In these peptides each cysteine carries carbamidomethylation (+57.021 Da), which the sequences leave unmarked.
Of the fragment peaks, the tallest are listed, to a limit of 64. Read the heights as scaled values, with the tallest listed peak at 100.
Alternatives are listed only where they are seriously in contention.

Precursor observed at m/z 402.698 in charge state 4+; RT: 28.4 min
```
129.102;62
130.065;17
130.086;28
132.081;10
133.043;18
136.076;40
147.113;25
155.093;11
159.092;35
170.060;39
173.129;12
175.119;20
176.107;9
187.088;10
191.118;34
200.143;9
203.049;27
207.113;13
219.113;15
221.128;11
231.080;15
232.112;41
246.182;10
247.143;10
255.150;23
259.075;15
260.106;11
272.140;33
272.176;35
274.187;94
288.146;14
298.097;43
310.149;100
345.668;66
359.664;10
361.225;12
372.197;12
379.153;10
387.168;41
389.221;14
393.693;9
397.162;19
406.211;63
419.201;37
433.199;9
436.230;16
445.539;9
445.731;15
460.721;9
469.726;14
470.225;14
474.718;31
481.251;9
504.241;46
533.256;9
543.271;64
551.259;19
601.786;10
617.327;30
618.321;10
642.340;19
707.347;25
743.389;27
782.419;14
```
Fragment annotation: 147.113: y1; 246.182: y2; 406.211: y3; 543.271: y4; 272.140: y4 2+; 642.340: y5; 743.389: y6; 372.197: y6 2+; 445.731: y7 2+; 481.251: y8 2+; 259.075: b2; 387.168: b3; 359.664: b6 2+; 433.199: b7 2+; 533.256: b9 2+; 601.786: b10 2+; 129.102: y1-H2O; 130.086: y1-NH3; 474.718: b8-H2O 2+; 231.080: a2; 389.221: int(KPY); 133.043: immonium C(cam); 136.076: immonium Y
Matches:
#1 M(+15.99)E(-18.01)KPYAFTVHCVK: 0.85
Modified residues: oxidation on M1 and dehydration on E2 | Elemental formula: C73H110N18O19S2 | Monoisotopic mass: 1606.7636 Da | Matched intensity: 37% | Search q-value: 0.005 | Organism: Homo sapiens | Residues whose order the peaks leave open: M1-E2, P4-Y5

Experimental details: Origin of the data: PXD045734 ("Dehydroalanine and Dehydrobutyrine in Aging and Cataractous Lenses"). Origin (species): Homo sapiens. Conditions of this sample: material: lens fiber cells; extract: urea-insoluble fraction. Proteins were subjected to digestion with trypsin. MS instrument: Q Exactive | fragmentation: HCD.